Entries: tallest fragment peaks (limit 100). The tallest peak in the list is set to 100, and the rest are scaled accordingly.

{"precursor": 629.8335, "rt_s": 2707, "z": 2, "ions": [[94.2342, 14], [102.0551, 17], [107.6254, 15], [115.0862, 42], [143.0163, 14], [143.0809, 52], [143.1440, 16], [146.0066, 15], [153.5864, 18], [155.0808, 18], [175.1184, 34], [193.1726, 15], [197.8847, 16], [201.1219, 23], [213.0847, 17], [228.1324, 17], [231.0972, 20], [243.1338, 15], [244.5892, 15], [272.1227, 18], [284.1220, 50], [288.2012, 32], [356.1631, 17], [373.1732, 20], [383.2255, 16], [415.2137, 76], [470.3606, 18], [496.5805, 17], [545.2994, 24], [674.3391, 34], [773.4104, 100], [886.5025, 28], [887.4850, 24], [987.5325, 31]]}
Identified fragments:
- y1 +R, 175.1184
- y2 +I, 288.2012
- y4 +QE, 545.2994
- y5 +E, 674.3391
- y6 +V, 773.4104
- y7 +I, 886.5025
- y8 +T, 987.5325
- b2 +AA, 143.0809
- b3 +E, 272.1227
- b4 +T, 373.1732
- a2, 115.0862
- int(ET-H2O), 213.0847
- int(ET), 231.0972
- int(EI), 243.1338
- int(AETI), 415.2137
- immonium E, 102.0551
Leading candidate: AAETIVEQEIR 0.99
PTMs: none
Theoretical neutral mass: 1257.6565 Da
Precursor mass error: -3.2 ppm
Explained intensity: 62%
Backbone bonds with an ion: 8 of 10
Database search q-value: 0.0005
Protein match: GMP synthase [glutamine-hydrolyzing] (guaA, A0A0K2GB03)
Position in protein: 419-429
Species: Nitrospira moscoviensis

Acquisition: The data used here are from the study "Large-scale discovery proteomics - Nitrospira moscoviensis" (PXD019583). The material is from Nitrospira moscoviensis. Sample conditions: run type: fraction series; strain: M-1; genome: NZ_CP011801.1; material: cells; medium: NOB mineral salts medium with nitrite; setting: membrane bioreactor, steady state; extract: soluble protein fraction, high pH reversed-phase fractionated; fraction: high pH fraction 1. Protein digestion was performed with trypsin. Instrument: Q Exactive.